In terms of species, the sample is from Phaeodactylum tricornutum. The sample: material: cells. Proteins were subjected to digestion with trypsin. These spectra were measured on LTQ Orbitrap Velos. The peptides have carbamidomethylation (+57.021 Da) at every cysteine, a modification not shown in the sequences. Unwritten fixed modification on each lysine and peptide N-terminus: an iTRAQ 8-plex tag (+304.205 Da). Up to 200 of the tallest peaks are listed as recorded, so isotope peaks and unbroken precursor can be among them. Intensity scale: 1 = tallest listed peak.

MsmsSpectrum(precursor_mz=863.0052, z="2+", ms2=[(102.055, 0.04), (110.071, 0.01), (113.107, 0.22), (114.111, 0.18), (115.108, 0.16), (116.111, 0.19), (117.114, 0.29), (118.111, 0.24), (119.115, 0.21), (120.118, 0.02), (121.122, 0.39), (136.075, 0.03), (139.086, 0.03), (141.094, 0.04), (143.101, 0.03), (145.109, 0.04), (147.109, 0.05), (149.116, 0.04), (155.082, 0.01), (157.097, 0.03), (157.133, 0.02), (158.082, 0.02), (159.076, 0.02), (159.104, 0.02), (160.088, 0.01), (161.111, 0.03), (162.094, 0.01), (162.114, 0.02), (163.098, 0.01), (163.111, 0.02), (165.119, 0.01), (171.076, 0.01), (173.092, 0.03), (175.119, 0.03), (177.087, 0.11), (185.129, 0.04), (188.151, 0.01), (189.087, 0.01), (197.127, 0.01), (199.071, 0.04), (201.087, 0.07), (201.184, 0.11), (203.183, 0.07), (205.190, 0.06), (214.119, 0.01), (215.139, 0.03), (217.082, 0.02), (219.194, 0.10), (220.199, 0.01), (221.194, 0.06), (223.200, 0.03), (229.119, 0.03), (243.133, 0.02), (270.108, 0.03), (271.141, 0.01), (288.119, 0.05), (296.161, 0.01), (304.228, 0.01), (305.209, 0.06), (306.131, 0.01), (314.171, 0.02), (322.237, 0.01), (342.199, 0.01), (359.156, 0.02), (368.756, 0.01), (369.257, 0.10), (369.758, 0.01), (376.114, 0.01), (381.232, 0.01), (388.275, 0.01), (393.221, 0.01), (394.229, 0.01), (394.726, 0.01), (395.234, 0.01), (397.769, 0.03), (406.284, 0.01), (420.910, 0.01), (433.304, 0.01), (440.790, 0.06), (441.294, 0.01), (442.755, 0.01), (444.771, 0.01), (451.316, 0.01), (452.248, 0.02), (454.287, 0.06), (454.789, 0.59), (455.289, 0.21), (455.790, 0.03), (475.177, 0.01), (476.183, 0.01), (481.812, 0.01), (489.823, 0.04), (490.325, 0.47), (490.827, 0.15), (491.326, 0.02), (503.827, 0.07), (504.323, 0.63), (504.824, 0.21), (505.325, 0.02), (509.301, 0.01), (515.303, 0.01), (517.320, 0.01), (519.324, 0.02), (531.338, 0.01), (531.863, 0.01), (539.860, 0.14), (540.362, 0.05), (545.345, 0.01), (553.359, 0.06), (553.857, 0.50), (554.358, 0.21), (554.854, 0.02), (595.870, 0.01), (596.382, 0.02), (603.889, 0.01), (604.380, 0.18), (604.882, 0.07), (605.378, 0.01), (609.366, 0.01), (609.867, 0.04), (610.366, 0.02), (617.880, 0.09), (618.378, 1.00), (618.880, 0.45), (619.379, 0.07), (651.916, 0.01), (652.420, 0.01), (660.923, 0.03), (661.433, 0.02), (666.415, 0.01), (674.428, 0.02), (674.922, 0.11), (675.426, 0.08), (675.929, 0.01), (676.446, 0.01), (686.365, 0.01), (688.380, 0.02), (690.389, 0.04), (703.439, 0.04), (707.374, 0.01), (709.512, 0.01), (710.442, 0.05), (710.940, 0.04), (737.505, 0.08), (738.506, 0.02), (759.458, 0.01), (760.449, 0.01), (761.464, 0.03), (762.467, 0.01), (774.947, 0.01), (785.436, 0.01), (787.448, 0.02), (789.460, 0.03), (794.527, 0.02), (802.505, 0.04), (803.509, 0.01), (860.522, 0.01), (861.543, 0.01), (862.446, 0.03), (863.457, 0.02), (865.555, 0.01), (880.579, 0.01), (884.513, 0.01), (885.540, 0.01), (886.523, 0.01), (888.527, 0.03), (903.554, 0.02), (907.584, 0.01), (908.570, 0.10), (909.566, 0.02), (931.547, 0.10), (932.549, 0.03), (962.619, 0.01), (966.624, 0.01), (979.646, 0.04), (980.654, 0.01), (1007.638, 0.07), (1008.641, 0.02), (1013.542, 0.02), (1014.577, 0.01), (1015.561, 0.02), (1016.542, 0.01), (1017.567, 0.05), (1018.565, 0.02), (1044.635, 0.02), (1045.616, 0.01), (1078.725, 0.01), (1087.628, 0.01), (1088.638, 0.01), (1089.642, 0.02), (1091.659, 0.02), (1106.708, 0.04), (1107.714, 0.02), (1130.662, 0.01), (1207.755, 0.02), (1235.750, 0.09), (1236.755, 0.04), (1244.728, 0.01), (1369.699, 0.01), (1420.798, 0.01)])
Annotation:
* 102.055 = imm(E)
* 113.107 = tag reporter
* 114.111 = tag reporter
* 115.108 = tag reporter
* 116.111 = tag reporter
* 117.114 = tag reporter
* 118.111 = tag reporter
* 119.115 = tag reporter
* 120.118 = tag reporter
* 121.122 = tag reporter
* 159.076 = y_2-H2O
* 177.087 = y_2
* 288.119 = y_3-H2O
* 296.161 = int(EIA-H2O)
* 305.209 = whole tag
* 306.131 = y_3
* 314.171 = int(EIA)
* 342.199 = int(VEI)
* 359.156 = y_4-H2O
* 545.345 = b_5-NH3 2+
* 553.857 = b_5 2+
* 554.358 = b_5 2+ isotope
* 609.366 = b_6-H2O 2+
* 609.867 = b_6-NH3 2+
* 610.366 = b_6-NH3 2+ isotope
* 618.378 = b_6 2+
* 618.880 = b_6 2+ isotope
* 619.379 = b_6 2+ 2nd isotope
* 674.922 = b_7 2+
* 675.426 = b_7 2+ isotope
* 675.929 = b_7 2+ 2nd isotope
* 709.512 = a_1
* 710.442 = b_8 2+
* 710.940 = b_8 2+ isotope
* 737.505 = b_1
* 738.506 = b_1 isotope
* 794.527 = b_2
* 880.579 = a_3
* 908.570 = b_3
* 909.566 = b_3 isotope
* 979.646 = a_4
* 980.654 = a_4 isotope
* 1007.638 = b_4
* 1008.641 = b_4 isotope
* 1106.708 = b_5
* 1107.714 = b_5 isotope
* 1207.755 = a_6
* 1235.750 = b_6
* 1236.755 = b_6 isotope
Matches:
  KGNVVEIAESA, 0.99
Molecular formula: C61[13C]14H129N19[15N]2O24
Monoisotopic mass: 1723.9930 Da
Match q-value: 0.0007
Protein: protein-synthesizing GTPase (PHATRDRAFT_42307, B7GB16)
Position in protein: 443-453
Measured neutral mass: 1723.996 Da
Residues the ladder does not order: S10-A11